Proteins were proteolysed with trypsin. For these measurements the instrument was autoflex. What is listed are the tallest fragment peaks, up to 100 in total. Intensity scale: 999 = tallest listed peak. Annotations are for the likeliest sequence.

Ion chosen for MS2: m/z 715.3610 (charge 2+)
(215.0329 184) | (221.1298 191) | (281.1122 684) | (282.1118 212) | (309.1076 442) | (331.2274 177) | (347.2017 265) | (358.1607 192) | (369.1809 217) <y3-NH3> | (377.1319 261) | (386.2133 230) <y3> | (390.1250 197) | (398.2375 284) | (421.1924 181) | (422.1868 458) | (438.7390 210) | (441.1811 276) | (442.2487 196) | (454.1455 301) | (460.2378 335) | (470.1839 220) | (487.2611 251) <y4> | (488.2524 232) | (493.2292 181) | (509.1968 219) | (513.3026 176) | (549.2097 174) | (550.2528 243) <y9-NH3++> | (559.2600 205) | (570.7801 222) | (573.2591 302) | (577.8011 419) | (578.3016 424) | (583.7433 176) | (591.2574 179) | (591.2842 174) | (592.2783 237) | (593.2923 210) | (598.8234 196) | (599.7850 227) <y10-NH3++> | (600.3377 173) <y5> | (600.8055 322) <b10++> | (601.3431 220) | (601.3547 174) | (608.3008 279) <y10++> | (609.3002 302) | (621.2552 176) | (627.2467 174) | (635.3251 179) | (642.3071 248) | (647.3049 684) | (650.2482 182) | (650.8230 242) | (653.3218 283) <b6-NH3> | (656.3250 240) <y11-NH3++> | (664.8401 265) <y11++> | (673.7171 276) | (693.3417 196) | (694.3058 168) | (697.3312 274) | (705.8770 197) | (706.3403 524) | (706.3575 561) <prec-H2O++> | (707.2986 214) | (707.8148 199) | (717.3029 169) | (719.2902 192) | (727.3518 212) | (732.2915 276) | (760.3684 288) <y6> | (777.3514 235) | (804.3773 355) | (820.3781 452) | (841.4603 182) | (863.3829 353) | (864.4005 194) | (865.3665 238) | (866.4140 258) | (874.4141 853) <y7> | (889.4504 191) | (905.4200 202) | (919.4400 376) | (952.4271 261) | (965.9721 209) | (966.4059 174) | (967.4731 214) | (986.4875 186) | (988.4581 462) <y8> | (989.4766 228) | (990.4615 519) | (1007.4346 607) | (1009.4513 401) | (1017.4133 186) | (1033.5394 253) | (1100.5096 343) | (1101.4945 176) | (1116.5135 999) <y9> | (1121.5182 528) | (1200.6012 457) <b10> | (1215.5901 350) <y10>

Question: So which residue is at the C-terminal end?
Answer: Asparagine (N).

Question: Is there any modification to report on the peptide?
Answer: Yes, it has carbamidomethylation on C7.

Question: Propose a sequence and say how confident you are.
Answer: TLVQNNC[Carbamidomethyl]LTRPN, probability 0.99

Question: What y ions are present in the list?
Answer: y3, y4, y5, y6, y7, y8, y9, y10 and y11.